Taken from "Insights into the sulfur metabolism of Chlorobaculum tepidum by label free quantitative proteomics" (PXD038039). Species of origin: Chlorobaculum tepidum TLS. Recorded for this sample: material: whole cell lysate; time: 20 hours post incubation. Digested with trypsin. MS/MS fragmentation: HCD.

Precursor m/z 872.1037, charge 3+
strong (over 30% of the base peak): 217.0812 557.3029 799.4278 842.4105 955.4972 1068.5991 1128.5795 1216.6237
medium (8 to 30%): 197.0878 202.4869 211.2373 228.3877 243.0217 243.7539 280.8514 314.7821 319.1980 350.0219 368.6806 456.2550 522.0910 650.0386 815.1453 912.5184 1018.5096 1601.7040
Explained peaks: y3 = 319.1980 | y4 = 456.2550 | y5 = 557.3029 | y7 = 799.4278 | y8 = 912.5184 | y10 = 1128.5795 | b9 = 842.4105 | b10 = 955.4972 | b11 = 1068.5991 | internal-SE = 217.0812
Call: GSVFGVHSAIIDSESDTIELTHTAK (confidence 90%)
Elemental formula: C113H180N30O41
Cleavages seen: 9 of 24
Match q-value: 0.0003
From protein: 4-hydroxy-tetrahydrodipicolinate reductase (dapB, Q8KBD8)
Termini: one end was not made by the enzyme
Order not fixed by the main ion series: G1-A9, D12-S15, D16-T17, E19-L20, T23-K25